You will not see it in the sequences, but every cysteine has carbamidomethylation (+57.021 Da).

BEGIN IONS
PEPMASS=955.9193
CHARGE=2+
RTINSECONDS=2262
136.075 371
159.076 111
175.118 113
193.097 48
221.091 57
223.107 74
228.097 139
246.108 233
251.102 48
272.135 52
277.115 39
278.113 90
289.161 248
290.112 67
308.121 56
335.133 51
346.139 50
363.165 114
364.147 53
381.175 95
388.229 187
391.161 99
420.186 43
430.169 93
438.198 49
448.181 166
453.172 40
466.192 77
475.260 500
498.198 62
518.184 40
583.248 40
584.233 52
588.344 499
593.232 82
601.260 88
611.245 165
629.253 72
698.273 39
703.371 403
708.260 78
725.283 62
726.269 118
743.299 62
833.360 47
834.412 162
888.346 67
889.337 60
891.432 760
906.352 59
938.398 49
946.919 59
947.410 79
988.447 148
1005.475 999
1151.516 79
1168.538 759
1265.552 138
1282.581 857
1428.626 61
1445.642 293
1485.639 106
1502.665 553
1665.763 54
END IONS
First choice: TGSYGYNYNGMDLSVNR (99%)
PTMs: none
Formula: C81H119N23O29S
Calculated monoisotopic mass: 1909.8265 Da
Matched intensity: 91%
Bonds covered: 15 of 16
Protein's organism: Homo sapiens
Measured neutral mass: 1909.824 Da
Stretches of unproven order: T1-G2
Marked peaks: y9 (1005.475), y11 (1282.581), y8 (891.432), y10 (1168.538), y13 (1502.665), y4 (475.260), y5 (588.344), y6 (703.371), imm. Y (136.075), y12 (1445.642), y2 (289.161), b3 (246.108), y3 (388.229), b5-H2O (448.181), b6-H2O (611.245), y7 (834.412), y9-NH3 (988.447), b3-H2O (228.097), y11-NH3 (1265.552), b7-NH3 (726.269), y1 (175.118), b2 (159.076), y13-NH3 (1485.639), b4-H2O (391.161), internal YN (278.113), a6 (601.260), y10-NH3 (1151.516), prec-NH3^2+ (947.410), b5 (466.192), internal SY-CO (223.107), b6 (629.253), internal GSY-H2O (290.112), b8-H2O (888.346), internal YGYN (498.198), b7 (743.299), b7-H2O (725.283), y12-NH3 (1428.626), b8-NH3 (889.337), prec-H2O^2+ (946.919), b8 (906.352), internal YG (221.091), internal GSY (308.121), y2-NH3 (272.135), internal GYN (335.133), a5 (438.198), internal YG-CO (193.097), internal SY (251.102), y14^2+ (833.360)

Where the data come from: Sample from Homo sapiens. The technique used to fragment the peptides was HCD.